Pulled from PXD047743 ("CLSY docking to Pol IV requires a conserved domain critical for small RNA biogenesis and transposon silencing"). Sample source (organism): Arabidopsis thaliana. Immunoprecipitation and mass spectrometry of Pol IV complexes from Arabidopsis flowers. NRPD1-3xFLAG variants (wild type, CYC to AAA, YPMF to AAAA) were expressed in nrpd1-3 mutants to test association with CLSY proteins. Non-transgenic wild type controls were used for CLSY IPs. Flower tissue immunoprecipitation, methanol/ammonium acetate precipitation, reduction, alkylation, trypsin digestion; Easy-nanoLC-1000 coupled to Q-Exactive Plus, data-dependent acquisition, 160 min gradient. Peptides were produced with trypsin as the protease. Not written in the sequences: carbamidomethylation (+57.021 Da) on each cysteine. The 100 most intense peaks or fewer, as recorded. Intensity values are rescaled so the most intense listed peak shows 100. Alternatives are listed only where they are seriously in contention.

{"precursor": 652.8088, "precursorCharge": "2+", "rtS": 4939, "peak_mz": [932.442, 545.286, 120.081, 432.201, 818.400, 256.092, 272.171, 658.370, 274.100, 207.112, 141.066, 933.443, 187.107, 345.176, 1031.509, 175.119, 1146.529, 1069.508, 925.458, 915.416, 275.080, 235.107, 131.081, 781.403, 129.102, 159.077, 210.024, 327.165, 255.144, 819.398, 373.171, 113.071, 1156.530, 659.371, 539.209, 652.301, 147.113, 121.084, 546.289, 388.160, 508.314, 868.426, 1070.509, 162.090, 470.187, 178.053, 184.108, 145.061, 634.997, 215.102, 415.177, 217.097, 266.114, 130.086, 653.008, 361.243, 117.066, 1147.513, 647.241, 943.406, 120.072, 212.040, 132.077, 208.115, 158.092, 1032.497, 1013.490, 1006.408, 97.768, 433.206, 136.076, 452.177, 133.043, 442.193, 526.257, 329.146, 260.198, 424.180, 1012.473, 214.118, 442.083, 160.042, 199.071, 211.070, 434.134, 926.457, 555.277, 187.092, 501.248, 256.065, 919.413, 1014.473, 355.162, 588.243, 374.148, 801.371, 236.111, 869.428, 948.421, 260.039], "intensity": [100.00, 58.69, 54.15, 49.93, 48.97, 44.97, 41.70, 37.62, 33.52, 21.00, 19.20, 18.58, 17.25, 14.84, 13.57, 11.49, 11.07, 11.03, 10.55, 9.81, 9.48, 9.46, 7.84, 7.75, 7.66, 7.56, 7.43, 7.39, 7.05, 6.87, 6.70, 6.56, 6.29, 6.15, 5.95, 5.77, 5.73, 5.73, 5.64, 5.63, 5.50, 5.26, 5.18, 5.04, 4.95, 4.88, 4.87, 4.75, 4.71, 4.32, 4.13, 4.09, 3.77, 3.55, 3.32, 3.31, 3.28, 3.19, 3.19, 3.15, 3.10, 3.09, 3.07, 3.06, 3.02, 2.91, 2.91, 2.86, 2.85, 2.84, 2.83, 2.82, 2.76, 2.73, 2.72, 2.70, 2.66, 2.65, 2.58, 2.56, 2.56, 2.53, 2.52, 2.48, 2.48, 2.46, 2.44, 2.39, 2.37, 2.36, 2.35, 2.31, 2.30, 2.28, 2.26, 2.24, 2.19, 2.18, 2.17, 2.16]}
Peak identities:
175.119	y1+
272.171	y2+
432.201	y3+
545.286	y4+
658.370	y5+
818.400	y6+
932.442	y7+
1031.509	y8+
1146.529	y9+
159.077	b2+
274.100	b3+
373.171	b4+
647.241	b6+
158.092	y1-NH3+
255.144	y2-NH3+
415.177	y3-NH3+
801.371	y6-NH3+
915.416	y7-NH3+
141.066	b2-H2O+
256.092	b3-H2O+
355.162	b4-H2O+
470.187	b5-NH3+
131.081	a2+
345.176	a4+
187.107	int. DV-CO
214.118	int. VN
215.102	int. DV
275.080	int. NC
329.146	int. DVN
374.148	int. VNC
501.248	int. NCIL
133.043	C(cam) immonium
433.206	y3+ M+1
546.289	y4+ M+1
659.371	y5+ M+1
819.398	y6+ M+1
933.443	y7+ M+1
Possible identities:
1. GTDVNCILCPR (confidence 0.99)
PTMs: only the fixed ones | Formula: C52H89N17O18S2 | Theoretical neutral mass: 1303.6013 Da | Matched intensity: 66% | Bonds covered: 9 of 10